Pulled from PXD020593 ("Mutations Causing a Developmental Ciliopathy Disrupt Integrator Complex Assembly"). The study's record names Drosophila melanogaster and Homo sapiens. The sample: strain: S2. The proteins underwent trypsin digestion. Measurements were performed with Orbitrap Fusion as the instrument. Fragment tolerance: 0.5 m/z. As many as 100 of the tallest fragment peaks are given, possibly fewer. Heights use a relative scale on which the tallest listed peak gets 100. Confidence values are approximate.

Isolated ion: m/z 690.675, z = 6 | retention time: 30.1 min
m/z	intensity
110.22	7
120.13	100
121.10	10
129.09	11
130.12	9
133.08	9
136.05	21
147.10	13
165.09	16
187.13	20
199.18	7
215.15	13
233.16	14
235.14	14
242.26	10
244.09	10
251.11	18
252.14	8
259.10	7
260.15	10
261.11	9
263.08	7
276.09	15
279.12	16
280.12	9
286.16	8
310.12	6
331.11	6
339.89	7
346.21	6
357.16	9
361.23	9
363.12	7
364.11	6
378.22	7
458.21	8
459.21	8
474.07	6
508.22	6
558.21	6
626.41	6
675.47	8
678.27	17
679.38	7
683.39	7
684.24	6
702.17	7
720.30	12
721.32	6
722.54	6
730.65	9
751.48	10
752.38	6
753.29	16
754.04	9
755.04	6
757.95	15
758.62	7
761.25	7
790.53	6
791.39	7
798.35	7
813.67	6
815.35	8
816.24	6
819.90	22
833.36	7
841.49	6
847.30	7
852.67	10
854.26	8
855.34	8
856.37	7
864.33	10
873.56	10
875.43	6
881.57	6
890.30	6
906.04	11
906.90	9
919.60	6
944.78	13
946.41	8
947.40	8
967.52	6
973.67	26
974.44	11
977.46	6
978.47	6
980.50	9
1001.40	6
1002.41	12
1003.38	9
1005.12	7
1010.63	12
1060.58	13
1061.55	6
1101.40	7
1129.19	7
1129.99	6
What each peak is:
147.10 → y1 +K
260.15 → y2 +I
361.23 → y3 +T
508.22 → y4 +F
751.48 → y6 +NE
864.33 → y7 +I
977.46 → y8 +L
873.56 → y14^2
980.50 → y16^2 +TL
1060.58 → y17^2 +C(+57.02)
1129.19 → y18^2 +H
753.29 → y18^3
819.90 → y20^3 +SL
944.78 → y23^3 +DC(+57.02)V
973.67 → y24^3 +S
263.08 → b2 +VY
720.30 → b6
833.36 → b7 +L
946.41 → b8 +L
1010.63 → b17^2
129.09 → y1-H2O
242.26 → y2-H2O
346.21 → b3-H2O
235.14 → a2
110.22 → H immonium
120.13 → F immonium
136.05 → Y immonium
721.32 → b6 13C
752.38 → y6 13C
Ranked matches:
* VYTLQDLLFQSDC(+57.02)VSLHC(+57.02)TLNEHNHHLINEFTIK, 0.99
Modified residues: carbamidomethylation on C13 and carbamidomethylation on C18
Chemical formula: C183H280N50O56S2
Matched intensity: 40%
Bonds covered: 18 of 33
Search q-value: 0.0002
Neutral mass: 4138.006 Da
Residues the ladder does not order: V1-Y2, T3-D6, F9-Q10, D12-V14, S15-L16, T19-L20, N21-H26, N29-E30